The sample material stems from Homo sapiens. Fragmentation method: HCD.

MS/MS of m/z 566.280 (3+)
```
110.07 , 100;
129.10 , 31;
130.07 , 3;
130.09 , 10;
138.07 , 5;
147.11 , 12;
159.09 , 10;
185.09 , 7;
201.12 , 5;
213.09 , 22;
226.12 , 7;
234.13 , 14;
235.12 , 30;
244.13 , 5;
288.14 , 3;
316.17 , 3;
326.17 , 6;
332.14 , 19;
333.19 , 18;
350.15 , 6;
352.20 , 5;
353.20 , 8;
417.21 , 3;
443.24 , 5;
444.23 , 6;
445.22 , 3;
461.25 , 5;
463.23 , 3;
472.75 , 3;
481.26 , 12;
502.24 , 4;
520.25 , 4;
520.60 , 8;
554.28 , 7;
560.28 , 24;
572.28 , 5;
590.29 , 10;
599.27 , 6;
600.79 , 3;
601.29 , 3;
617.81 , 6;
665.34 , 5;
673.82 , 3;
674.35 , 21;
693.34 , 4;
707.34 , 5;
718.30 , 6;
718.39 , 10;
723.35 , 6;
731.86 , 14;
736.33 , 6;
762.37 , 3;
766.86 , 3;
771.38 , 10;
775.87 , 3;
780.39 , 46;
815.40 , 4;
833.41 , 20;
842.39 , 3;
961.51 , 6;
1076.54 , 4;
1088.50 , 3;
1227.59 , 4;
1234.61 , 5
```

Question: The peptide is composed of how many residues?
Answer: It has 14 residues.

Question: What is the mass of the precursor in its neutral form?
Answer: From (m/z − 1.00728) × 3 we get 1695.818 Da.

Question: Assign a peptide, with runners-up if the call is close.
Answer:
1. HPDLGTDKDKEQWK, probability 99%

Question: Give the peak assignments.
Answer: 110.07 [Imm-H] | 129.10 [y1-H2O] | 130.09 [y1-NH3] | 147.11 [y1] | 159.09 [Imm-W] | 185.09 [internal PD-CO] | 213.09 [internal PD] | 235.12 [b2] | 244.13 [internal DK] | 316.17 [y2-NH3] | 326.17 [internal PDL] | 332.14 [b3-H2O] | 333.19 [y2] | 350.15 [b3] | 417.21 [y6 2+] | 443.24 [y3-H2O] | 444.23 [y3-NH3] | 445.22 [b4-H2O] | 461.25 [y3] | 463.23 [b4] | 472.75 [y7-NH3 2+] | 502.24 [b5-H2O] | 520.25 [b5] | 520.60 [y13 3+] | 554.28 [b10 2+] | 560.28 [precursor-H2O 3+] | 572.28 [y4-H2O] | 590.29 [y4] | 599.27 [internal PDLGTD] | 617.81 [y10 2+] | 665.34 [y11-H2O 2+] | 673.82 [b12-H2O 2+] | 674.35 [y11 2+] | 718.39 [y5] | 723.35 [y12-NH3 2+] | 731.86 [y12 2+] | 736.33 [b7] | 766.86 [b13-H2O 2+] | 771.38 [y13-H2O 2+] | 775.87 [b13 2+] | 780.39 [y13 2+] | 815.40 [y6-H2O] | 833.41 [y6] | 961.51 [y7] | 1076.54 [y8] | 1234.61 [y10]